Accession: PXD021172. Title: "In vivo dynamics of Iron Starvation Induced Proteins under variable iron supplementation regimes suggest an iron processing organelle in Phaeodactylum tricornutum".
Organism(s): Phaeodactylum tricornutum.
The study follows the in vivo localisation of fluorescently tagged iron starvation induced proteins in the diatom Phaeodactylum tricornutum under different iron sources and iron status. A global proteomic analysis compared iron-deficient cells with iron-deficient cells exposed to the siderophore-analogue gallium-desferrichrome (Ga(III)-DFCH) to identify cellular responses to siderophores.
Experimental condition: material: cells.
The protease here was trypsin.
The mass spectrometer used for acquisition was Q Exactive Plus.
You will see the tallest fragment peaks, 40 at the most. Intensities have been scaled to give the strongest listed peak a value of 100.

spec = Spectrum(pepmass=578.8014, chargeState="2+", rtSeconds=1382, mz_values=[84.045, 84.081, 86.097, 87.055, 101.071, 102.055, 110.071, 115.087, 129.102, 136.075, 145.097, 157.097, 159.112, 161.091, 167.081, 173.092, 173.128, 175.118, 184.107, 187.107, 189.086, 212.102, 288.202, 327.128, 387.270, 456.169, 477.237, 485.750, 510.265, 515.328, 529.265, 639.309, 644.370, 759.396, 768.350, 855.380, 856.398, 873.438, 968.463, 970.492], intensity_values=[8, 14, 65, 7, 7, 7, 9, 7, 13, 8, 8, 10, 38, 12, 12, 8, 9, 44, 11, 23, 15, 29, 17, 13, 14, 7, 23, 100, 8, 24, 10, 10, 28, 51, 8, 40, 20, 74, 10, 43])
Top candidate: VSPNDEQVIR
How sure: very high, 99%
PTMs: none; Formula: C48H81N15O18; Mass error: -0.1 ppm; Share of listed intensity explained: 75%; Bond coverage: 9 of 9; Species: Phaeodactylum tricornutum; Measured neutral mass: 1155.588 Da
Fragment annotation: y1 +R (175.118); y2 +I (288.202); y3 +V (387.270); y4 +Q (515.328); y5 +E (644.370); y6 +D (759.396); y7 +N (873.438); y8 +P (970.492); y8++ (485.750); y9++ +S (529.265); b2 +VS (187.107); y8-NH3++ (477.237); a2 (159.112); internal-PN-CO (184.107); internal-PN (212.102); internal-PND (327.128); internal-PNDE (456.169); immonium E-H2O (84.045); immonium L/I (86.097); immonium N (87.055); immonium Q (101.071); immonium E (102.055)
Probable second peptide in the scan: TSISEEYATR, charge 2, m/z 578.78; its peaks: b2 (189.086); y4 (510.265); y5 (639.309); y6 (768.350); y7 (855.380); y8 (968.463)